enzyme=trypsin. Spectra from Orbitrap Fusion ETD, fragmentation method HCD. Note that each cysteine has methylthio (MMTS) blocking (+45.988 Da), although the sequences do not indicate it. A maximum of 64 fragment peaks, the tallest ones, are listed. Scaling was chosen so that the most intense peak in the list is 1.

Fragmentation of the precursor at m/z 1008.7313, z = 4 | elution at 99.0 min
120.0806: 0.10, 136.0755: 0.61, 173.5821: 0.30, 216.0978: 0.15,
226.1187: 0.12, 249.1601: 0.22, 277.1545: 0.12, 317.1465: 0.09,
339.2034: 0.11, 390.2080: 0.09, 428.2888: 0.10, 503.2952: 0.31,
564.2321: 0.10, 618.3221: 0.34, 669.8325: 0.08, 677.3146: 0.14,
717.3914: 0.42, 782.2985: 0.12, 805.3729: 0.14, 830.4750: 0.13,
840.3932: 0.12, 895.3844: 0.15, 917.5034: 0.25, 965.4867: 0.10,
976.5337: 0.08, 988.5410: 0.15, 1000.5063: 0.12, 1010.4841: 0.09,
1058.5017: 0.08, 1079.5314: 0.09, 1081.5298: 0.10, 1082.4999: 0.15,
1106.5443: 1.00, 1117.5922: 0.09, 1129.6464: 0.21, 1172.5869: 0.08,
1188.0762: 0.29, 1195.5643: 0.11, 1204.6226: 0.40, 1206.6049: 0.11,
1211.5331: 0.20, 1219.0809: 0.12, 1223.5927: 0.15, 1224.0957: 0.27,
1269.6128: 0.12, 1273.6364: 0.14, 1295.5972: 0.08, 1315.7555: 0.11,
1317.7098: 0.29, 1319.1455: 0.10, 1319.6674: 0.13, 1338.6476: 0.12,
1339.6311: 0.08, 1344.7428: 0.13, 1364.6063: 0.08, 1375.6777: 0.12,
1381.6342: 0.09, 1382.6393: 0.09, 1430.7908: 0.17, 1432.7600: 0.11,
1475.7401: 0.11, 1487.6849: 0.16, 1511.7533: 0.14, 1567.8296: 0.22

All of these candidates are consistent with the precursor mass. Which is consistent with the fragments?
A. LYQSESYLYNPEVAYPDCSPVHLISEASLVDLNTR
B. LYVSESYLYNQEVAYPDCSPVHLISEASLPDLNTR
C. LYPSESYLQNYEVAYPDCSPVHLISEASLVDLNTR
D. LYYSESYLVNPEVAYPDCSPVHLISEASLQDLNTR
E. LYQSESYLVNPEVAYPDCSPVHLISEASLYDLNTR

Selected: C, LYPSESYLQNYEVAYPDCSPVHLISEASLVDLNTR.

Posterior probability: 0.99
Ion assignments: 136.0755 immonium Y | 216.0978 internal NT | 249.1601 a_2 | 277.1545 b_2 | 390.2080 y_3 | 503.2952 y_4 | 564.2321 internal PSESY | 618.3221 y_5 | 677.3146 b_6 | 717.3914 y_6 | 830.4750 y_7 | 840.3932 b_7 | 917.5034 y_8 | 988.5410 y_9 | 1000.5063 y_18^2 | 1081.5298 b_9 | 1106.5443 y_20^2 | 1117.5922 y_10 | 1188.0762 y_21^2 | 1195.5643 b_10 | 1204.6226 y_11 | 1223.5927 y_22^2 | 1224.0957 y_22^2+i | 1317.7098 y_12 | 1430.7908 y_13 | 1487.6849 b_12 | 1567.8296 y_14
Further peaks fit a co-eluting peptide: QFAPIHAEAPEFIEMSVEQEILVTGIK, 3+, precursor 1009.52. Ions: 965.4867 b_9 | 1129.6464 y_10 | 1315.7555 y_12 | 1338.6476 b_12